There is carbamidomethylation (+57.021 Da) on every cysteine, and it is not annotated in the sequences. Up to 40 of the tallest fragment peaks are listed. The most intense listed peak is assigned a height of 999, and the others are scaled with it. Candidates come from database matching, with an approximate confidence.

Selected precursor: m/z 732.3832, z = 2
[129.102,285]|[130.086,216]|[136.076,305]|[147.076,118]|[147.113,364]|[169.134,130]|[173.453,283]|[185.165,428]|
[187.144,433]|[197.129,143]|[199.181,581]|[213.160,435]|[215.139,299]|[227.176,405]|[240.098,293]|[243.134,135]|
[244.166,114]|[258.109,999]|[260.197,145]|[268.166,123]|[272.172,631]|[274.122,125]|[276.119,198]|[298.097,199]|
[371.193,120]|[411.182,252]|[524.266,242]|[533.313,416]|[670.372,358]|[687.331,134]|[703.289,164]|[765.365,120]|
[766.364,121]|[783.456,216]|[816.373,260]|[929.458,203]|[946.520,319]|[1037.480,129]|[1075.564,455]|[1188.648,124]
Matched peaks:
129.102 → y1-H2O+
130.086 → y1-NH3+
136.076 → immonium Y
147.076 → a2+
147.113 → y1+
258.109 → b3-H2O+
260.197 → y2+
276.119 → b3+
371.193 → b4-H2O+
411.182 → LHC internal
524.266 → LHCL internal
533.313 → y4+
670.372 → y5+
783.456 → y6+
946.520 → y7+
1075.564 → y8+
1188.648 → y9+
Best hit: SSTIEYLHCLIK [0.99]
Modifications: only the fixed ones
Chemical formula: C65H106N16O20S
Calculated mass: 1462.7490 Da
Precursor mass error: +1.9 ppm
Cleavages seen: 8 of 11
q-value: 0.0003
Protein: site-specific DNA-methyltransferase (adenine-specific) (HMPREF0397_1795, D5RF10)
Location: 321-332
Taxon: Fusobacterium nucleatum
Observed mass: 1462.752 Da
Residues the ladder does not order: S1-T3, C9-L10

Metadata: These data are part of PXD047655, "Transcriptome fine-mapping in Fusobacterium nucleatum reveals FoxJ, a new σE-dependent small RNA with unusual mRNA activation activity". The material is from Fusobacterium nucleatum subsp. nucleatum ATCC 23726. The sample: strain: ATCC 23726; material: cells; genome: NZ_CP028109.1. The peptides result from digestion with trypsin. Instrument and fragmentation method: Orbitrap Fusion, HCD.